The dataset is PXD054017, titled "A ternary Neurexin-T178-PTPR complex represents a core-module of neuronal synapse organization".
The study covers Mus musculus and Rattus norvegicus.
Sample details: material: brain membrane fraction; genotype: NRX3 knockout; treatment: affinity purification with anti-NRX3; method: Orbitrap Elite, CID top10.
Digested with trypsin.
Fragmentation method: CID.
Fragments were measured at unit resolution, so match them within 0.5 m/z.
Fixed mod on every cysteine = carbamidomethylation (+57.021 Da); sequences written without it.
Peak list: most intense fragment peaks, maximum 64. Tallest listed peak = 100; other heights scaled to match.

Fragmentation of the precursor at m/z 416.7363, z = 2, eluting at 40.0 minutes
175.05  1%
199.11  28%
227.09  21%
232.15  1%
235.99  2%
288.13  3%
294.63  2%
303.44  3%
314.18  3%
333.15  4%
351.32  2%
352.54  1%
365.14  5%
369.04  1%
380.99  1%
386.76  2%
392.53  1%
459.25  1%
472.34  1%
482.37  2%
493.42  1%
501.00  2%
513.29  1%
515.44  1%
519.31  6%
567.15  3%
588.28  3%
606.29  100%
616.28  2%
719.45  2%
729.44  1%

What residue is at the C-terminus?
Arginine (R)

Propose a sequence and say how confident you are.
LISWTGR (0.99)

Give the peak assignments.
199.11 a2, 227.09 b2, 232.15 y2, 294.63 y5-H2O++, 314.18 b3, 333.15 y3, 351.32 y6-H2O++, 519.31 y4, 588.28 y5-H2O, 606.29 y5

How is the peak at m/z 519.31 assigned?
The ion at m/z 519.31 is y4, corresponding to the last 4 residues (WTGR), charge 1+.

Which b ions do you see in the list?
b2 and b3.

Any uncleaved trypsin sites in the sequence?
No.